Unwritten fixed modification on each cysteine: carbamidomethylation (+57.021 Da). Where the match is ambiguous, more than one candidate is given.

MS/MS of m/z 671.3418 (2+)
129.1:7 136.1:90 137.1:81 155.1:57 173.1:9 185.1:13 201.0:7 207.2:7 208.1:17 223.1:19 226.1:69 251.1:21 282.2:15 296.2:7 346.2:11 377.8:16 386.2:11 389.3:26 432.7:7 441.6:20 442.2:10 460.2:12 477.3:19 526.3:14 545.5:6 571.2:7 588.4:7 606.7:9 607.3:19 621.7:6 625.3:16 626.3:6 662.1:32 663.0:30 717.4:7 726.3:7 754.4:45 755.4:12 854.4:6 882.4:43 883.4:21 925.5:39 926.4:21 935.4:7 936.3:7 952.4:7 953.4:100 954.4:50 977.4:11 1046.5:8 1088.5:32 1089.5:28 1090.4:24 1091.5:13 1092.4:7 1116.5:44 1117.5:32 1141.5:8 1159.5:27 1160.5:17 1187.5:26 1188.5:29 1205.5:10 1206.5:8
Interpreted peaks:
y1 +K[+8.0142]: 155.1
y2 +A: 226.1
y3 +Y: 389.3
y4 +A: 460.2
y5 +Q: 588.4
y6 +E: 717.4
y9 +TEV: 1046.5
y10(2+) +R[+10.0083]: 606.7
b2 +ER[+10.0083]: 296.2
b4 +TE: 526.3
b5 +V: 625.3
b6 +E: 754.4
b6(2+): 377.8
b7 +Q: 882.4
b8 +A: 953.4
b8(2+): 477.3
b9 +Y: 1116.5
b10 +A: 1187.5
y2-H2O: 208.1
y4-H2O: 442.2
y5-NH3: 571.2
b8-H2O: 935.4
b8-NH3: 936.3
a6: 726.3
a7: 854.4
a10: 1159.5
precursor-H2O(2+): 662.1
immonium Y: 136.1
b5 isotope: 626.3
b6 isotope: 755.4
b7 isotope: 883.4
b8 isotope: 954.4
b9 isotope: 1117.5
Candidate sequences: {"ER[+10.0083]TEVEQAYAK[+8.0142]": 0.99}
Modified residues: a heavy SILAC label on R2 and a heavy SILAC label on K11; Molecular formula: C44[13C]12H90N10[15N]6O21; Mass error: -0.0 ppm; Matched intensity: 61%; Backbone bonds with an ion: 9 of 10; From protein: Cdc42-interacting protein 4 (TRIP10, Q15642); Residues: 34-44; Neutral mass: 1340.669 Da; Order not fixed by the main ion series: T3-E4

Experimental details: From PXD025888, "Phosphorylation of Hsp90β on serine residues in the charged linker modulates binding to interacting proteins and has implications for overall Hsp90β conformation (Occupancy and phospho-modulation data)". The sample was prepared from Homo sapiens. Data were collected on Orbitrap Fusion. Fragment m/z values are accurate only to about 0.5.